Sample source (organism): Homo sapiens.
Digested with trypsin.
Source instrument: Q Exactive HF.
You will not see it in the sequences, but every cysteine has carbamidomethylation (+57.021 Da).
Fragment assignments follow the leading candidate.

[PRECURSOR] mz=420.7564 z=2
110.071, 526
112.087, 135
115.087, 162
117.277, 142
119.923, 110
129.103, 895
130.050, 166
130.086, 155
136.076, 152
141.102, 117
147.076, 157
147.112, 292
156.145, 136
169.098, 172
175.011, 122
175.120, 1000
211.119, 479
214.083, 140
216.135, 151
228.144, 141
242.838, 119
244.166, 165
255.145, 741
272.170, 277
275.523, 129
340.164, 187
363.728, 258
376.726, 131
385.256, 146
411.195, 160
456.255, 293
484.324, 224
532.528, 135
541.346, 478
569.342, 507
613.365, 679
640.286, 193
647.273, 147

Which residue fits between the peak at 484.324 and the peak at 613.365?
It works out to 129.041, which fits glutamate (E) (residue mass 129.043).

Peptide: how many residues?
7 residues.

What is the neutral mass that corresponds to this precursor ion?
The value is 839.498 Da, the product of (m/z − 1.00728) and 2.

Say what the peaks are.
imm(R-NH3) 112.087
y1 175.120
b2-NH3 211.119
b2 228.144
y2-NH3 255.145
y2 272.170
b3-NH3 340.164
y6-NH3(2+) 376.726
y3 385.256
b4 456.255
y4 484.324
a5 541.346
b5 569.342
y5 613.365

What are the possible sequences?
AREVIPR (prob. 95%)

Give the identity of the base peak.
The peak at m/z 175.120 comes from y1, that is, the last residue (R), charge 1+.

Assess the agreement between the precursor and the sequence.
Since the calculated m/z is 420.7561, the error works out to +0.6 ppm.

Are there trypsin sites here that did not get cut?
1 in total, after R2.

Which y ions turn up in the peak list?
y1, y2, y3, y4 and y5.